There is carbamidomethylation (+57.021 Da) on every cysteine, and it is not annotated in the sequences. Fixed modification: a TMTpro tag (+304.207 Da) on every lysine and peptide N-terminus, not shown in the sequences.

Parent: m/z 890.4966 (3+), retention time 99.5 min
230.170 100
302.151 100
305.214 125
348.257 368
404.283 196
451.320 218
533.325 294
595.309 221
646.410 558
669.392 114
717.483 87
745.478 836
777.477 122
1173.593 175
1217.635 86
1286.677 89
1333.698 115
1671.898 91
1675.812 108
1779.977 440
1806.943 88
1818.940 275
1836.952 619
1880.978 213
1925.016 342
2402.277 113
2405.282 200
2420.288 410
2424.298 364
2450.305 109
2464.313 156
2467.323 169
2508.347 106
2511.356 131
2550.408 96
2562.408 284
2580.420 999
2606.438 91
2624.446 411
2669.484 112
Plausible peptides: {"VELVPPTLGEIPTAIQSMK plus a calcium ion in place of two protons (+37.947 Da), site not determined": 0.40}
Observed mass: 2668.468 Da
Peak annotations:
305.214  tag ion
404.283  b1
451.320  y1
533.325  b2
646.410  b3
669.392  y3
717.483  a4
745.478  b4
1925.016  y15
2669.484  parent

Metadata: Sample organism: Rattus norvegicus. The sample: material: hippocampus; time: aged (70 weeks old at start); tmt mix: ethanol gavage and water gavage rats; fraction: 11. Proteolysis: trypsin. Instrument: Q Exactive HF.